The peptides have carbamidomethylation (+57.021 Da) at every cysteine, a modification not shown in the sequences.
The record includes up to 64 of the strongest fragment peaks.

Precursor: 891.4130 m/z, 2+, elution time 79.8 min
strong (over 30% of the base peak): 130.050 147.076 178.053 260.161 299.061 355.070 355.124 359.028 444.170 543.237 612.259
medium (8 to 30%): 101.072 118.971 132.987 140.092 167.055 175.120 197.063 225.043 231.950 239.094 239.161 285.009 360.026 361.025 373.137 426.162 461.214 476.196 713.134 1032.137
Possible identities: {"EDQAVSVSFGGTEGSALQ": 0.90}
Formula: C74H116N20O31
Calculated mass: 1780.8115 Da
Order not shown by the fragments: E1-Q3, S6-A16
Peaks accounted for: imm Q = 101.072, y(1)-NH3 = 130.050, y(1) = 147.076, y(2) = 260.161, b(3)-H2O = 355.124, b(3) = 373.137, b(4)-H2O = 426.162, b(4) = 444.170, b(5) = 543.237, b(6)-H2O = 612.259

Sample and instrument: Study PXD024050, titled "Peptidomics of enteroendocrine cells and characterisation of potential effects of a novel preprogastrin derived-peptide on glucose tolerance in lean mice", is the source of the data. This one is from Mus musculus. No protease was added before measurement. The measurements were made on Q Exactive.